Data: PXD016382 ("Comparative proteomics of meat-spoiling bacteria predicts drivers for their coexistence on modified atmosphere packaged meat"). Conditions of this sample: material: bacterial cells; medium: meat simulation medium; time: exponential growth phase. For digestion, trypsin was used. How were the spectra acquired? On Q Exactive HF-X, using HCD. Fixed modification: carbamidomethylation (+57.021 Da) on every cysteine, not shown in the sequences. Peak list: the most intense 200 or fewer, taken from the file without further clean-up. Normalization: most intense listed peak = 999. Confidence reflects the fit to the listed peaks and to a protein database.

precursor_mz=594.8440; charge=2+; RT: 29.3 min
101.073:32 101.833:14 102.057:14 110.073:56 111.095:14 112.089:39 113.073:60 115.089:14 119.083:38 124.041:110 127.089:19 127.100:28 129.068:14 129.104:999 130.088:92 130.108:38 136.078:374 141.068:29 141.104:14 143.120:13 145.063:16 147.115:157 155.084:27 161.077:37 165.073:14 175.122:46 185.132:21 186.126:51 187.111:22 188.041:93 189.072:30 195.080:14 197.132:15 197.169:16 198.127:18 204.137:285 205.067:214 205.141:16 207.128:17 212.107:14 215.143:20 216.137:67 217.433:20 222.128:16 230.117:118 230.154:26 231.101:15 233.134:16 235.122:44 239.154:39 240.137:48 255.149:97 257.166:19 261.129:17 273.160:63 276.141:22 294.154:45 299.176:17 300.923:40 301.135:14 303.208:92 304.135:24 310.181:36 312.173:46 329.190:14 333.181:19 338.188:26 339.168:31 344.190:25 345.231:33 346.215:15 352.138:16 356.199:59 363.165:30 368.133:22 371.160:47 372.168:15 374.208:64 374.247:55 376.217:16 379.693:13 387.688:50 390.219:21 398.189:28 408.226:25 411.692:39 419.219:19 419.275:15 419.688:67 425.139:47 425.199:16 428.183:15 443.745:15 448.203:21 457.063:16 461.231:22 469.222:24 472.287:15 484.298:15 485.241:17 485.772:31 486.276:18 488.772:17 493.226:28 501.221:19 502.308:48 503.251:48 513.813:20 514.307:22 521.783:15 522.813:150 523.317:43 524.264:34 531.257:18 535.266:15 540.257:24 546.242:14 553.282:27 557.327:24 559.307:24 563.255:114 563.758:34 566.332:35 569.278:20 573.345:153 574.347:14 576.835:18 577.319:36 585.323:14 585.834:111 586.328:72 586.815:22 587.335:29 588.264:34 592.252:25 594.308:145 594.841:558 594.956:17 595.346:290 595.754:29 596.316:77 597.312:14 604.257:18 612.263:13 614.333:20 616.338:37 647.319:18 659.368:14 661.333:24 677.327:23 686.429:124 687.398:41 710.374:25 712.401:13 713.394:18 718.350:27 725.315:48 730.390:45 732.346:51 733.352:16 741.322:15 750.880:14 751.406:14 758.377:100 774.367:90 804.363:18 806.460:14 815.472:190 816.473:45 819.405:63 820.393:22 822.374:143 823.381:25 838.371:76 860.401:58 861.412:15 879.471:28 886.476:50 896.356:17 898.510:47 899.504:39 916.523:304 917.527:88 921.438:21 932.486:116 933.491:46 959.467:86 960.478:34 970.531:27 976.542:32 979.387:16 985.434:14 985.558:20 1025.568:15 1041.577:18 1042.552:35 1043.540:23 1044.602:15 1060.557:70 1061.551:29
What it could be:
#1 GSKTELAQAVGK - 99%
Molecular formula: C50H89N15O18
Theoretical neutral mass: 1187.6510 Da
Precursor mass error: +18.9 ppm
Explained intensity: 46%
Bonds covered: 11 of 11
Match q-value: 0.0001
From protein: Large ribosomal subunit protein uL18 (rplR, A0A1D2LJI8)
Residues: 67-78
Taxon: Brochothrix thermosphacta
Observed mass: 1187.673 Da
Residues whose order the peaks leave open: none
Assigned peaks: imm Q = 101.073; imm E = 102.057; y1-H2O = 129.104; y1-NH3 = 130.088; y1-H2O M+1 = 130.108; b2 = 145.063; y1 = 147.115; y2-H2O = 186.126; y2-NH3 = 187.111; y2 = 204.137; y2 M+1 = 205.141; b3-H2O = 255.149; b3 = 273.160; int QAV = 299.176; y3 = 303.208; b7^2+ = 344.190; a4 = 346.215; b4-H2O = 356.199; b4 = 374.208; y4 = 374.247; b8^2+ = 408.226; b9^2+ = 443.745; int KTEL = 472.287; b5-H2O = 485.241; y5 = 502.308; b5 = 503.251; y10-H2O^2+ = 513.813; y10-NH3^2+ = 514.307; b11^2+ = 521.783; y10^2+ = 522.813; y10^2+ M+1 = 523.317; y11-H2O^2+ = 557.327; y11^2+ = 566.332; y6 = 573.345; y6 M+1 = 574.347; precursor-H2O^2+ = 585.834; precursor^2+ = 594.841; precursor^2+ M+1 = 595.346; b6 = 616.338; y7 = 686.429; y8 = 815.472; y8 M+1 = 816.473; b9 = 886.476; y9-H2O = 898.510; y9 = 916.523; y9 M+1 = 917.527; b10 = 985.558